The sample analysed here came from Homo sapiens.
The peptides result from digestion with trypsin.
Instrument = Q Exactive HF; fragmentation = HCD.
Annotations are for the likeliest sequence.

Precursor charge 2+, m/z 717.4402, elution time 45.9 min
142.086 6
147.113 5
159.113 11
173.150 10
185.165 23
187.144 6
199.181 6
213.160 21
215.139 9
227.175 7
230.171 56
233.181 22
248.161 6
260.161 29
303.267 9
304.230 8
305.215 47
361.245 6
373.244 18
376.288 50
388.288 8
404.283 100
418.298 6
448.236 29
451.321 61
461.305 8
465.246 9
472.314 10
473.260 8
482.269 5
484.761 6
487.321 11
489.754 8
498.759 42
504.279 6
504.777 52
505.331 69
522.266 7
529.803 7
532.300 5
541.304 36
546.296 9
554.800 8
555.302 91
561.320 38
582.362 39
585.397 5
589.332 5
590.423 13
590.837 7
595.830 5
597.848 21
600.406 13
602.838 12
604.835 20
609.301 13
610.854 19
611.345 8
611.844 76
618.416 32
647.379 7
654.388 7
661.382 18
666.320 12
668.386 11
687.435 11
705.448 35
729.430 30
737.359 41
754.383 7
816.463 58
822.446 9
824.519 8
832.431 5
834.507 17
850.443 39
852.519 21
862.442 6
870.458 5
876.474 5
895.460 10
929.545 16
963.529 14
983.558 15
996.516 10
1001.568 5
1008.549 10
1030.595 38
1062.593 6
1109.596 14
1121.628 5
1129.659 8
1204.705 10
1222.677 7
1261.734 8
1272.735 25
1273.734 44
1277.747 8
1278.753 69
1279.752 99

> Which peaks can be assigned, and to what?
305.215 (tag ion) | 376.288 (a1) | 404.283 (b1) | 451.321 (y1) | 487.321 (b2-H2O) | 505.331 (b2) | 582.362 (y2) | 590.423 (a3) | 600.406 (b3-H2O) | 618.416 (b3) | 687.435 (b4-H2O) | 705.448 (b4) | 729.430 (y3) | 816.463 (y4) | 824.519 (a5) | 834.507 (b5-H2O) | 852.519 (b5) | 929.545 (y5) | 983.558 (b6) | 1030.595 (y6)

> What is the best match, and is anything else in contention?
[+304.2071]-VTISFMK[+304.2071] (confidence 99%)

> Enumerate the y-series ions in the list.
y1, y2, y3, y4, y5 and y6.

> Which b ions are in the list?
b1, b2, b3, b4, b5 and b6.